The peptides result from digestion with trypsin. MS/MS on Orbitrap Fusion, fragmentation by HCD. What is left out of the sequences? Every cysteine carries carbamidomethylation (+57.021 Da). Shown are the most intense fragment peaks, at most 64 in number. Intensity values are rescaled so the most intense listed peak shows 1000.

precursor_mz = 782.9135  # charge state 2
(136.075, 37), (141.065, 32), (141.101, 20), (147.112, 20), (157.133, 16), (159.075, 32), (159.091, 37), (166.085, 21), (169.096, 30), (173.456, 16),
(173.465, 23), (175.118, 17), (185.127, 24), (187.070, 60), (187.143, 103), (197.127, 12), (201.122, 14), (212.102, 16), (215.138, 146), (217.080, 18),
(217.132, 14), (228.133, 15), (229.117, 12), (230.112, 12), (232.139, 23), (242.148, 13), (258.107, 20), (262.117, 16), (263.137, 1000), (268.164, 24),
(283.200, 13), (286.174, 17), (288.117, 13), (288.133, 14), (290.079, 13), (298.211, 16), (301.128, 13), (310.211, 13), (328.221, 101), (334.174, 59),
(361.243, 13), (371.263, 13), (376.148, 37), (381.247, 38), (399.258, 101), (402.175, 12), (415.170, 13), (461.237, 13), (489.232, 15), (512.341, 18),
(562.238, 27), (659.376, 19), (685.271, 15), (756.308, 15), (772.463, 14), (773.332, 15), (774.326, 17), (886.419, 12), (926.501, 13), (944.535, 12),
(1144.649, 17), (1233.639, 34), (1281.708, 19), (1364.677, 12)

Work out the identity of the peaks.
166.085: y1, 263.137: y2, 334.174: y3, 215.138: b2, 328.221: b3, 399.258: b4, 512.341: b5, 926.501: b9, 197.127: b2-H2O, 310.211: b3-H2O, 381.247: b4-H2O, 187.143: a2, 371.263: a4, 141.065: int. GT-H2O, 141.101: int. AP-CO, 157.133: int. LA-CO, 159.075: int. GT, 169.096: int. AP, 185.127: int. LA, 212.102: int. GTA-H2O, 228.133: int. IGG, 230.112: int. GTA, 242.148: int. AIG, 262.117: int. NF, 298.211: int. LLA, 301.128: int. WN, 415.170: int. GGWN, 159.091: imm(W)

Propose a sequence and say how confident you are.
{"TLLAIGGWNFGTAPF": "confident"}

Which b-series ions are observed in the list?
b2, b3, b4, b5 and b9.

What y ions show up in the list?
y1, y2 and y3.